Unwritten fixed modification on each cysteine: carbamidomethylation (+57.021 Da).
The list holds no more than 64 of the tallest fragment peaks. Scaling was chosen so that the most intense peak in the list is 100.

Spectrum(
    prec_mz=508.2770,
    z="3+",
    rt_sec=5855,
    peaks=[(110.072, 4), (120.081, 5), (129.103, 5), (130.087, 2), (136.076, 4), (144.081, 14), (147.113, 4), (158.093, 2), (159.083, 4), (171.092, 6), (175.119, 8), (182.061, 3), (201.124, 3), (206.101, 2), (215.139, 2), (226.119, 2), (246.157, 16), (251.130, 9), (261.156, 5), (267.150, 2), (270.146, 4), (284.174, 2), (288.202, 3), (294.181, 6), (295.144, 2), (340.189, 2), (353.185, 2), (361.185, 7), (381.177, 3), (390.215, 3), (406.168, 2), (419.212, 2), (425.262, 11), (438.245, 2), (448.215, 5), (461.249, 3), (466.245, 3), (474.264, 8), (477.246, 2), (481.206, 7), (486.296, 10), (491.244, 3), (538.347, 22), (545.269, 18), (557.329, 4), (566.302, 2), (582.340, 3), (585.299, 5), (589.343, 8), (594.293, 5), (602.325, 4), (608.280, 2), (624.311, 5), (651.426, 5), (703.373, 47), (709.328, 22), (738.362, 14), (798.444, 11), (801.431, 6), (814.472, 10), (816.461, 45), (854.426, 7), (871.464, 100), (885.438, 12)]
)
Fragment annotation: 175.119 y1 +R, 288.202 y2 +L, 425.262 y3 +H, 538.347 y4 +I, 651.426 y5 +I, 466.245 b5, 594.293 b7 +GA, 709.328 b8 +D, 158.093 y1-NH3, 438.245 a5, 566.302 a7, 110.072 imm(H), 136.076 imm(Y)
Possible sequences: {"TGGHLGADYIIHLR": "99%"}
Theoretical neutral mass: 1521.8052 Da | Precursor error: +2.6 ppm | Backbone bonds with an ion: 8 of 13 | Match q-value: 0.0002 | Residues the ladder does not order: T1-L5, G6-A7

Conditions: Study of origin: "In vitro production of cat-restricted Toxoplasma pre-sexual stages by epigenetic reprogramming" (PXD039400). Species in the dataset: Homo sapiens and Toxoplasma gondii RH. Sample conditions: strain: RH AP2XII-1 mAID / AP2XI-2 mAID; material: infected human foreskin fibroblast cells; genotype: AP2XII-1 and AP2XI-2 conditional double knockdown (auxin-inducible degron); treatment: indole-3-acetic acid (AP2 depletion); time: 48 h; medium: DMEM with 10% fetal bovine serum. The protease here was trypsin. Spectra from Q Exactive HF.